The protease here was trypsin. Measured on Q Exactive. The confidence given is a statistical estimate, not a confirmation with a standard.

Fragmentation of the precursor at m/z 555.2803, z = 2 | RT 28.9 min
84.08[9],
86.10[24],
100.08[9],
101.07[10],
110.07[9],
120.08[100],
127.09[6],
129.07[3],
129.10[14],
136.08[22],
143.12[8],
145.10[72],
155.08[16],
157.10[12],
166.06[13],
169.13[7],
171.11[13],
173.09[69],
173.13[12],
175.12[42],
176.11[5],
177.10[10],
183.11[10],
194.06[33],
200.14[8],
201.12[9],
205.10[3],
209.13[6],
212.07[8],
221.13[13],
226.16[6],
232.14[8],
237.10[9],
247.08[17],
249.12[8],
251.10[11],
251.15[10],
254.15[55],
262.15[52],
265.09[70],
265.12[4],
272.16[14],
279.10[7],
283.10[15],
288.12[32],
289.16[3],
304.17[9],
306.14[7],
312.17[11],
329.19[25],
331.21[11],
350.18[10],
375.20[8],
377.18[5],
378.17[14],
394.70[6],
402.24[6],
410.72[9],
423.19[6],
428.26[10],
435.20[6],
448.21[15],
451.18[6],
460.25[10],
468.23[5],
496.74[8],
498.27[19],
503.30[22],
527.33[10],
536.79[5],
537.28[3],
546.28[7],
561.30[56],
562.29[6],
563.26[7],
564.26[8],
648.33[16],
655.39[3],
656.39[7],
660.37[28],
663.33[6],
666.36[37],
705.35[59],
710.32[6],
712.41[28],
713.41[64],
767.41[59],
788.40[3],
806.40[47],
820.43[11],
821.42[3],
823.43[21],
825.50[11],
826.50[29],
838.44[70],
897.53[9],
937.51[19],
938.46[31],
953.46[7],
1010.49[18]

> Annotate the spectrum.
- Imm-F, 120.08
- a2, 129.10
- b2, 157.10
- y1, 175.12
- y2, 232.14
- b3, 304.17
- int GFT, 306.14
- y3, 331.21
- y8-18^2+, 394.70
- y4, 460.25
- y9-18^2+, 468.23
- y10-18^2+, 496.74
- precursor-18^2+, 546.28
- y5, 561.30
- y6, 648.33
- y7, 705.35
- y8-18, 788.40
- y8, 806.40
- y9, 953.46
- y10, 1010.49

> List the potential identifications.
VGFTGSTEVGR [0.99]
Looks chimeric with: ATVATYTINR (2+, m/z 555.30): b2 173.09, b3 272.16, y2 289.16, y3 402.24, y4 503.30, y5 666.36, y6 767.41, y7 838.44, y8 937.51